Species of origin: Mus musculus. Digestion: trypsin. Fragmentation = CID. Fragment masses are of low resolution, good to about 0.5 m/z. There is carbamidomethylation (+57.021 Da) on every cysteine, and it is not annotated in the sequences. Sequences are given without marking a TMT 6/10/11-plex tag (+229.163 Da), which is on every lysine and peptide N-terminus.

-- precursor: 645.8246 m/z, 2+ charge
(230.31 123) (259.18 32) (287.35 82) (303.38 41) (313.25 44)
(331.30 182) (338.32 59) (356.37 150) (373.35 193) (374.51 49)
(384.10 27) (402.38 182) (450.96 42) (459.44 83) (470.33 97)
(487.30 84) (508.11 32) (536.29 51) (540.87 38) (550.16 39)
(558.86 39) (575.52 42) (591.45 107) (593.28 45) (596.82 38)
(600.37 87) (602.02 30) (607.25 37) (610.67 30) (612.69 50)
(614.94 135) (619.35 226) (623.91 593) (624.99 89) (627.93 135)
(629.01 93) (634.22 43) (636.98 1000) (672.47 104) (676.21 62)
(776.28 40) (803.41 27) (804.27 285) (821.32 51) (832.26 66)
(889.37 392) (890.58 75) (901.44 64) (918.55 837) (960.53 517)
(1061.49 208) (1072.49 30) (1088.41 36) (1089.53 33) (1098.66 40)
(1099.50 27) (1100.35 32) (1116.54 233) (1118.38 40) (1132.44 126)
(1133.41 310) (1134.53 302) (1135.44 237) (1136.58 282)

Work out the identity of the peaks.
y2-NH3: 259.18
a1: 303.38
b1: 331.30
y3-NH3: 356.37
y3: 373.35
b2: 402.38
b3: 459.44
y4-NH3: 470.33
y4: 487.30
a4: 591.45
b4: 619.35
precursor-H2O++: 636.98
y6: 672.47
b5: 676.21
b6: 804.27
y8: 889.37
b7-NH3: 901.44
b7: 918.55
y9: 960.53
b9-H2O: 1098.66
b9: 1116.54

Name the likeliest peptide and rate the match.
TAGCGQNPTR, probability 0.99

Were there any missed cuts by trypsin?
Missed cleavages: none.

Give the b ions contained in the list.
b1, b2, b3, b4, b5, b6, b7 and b9.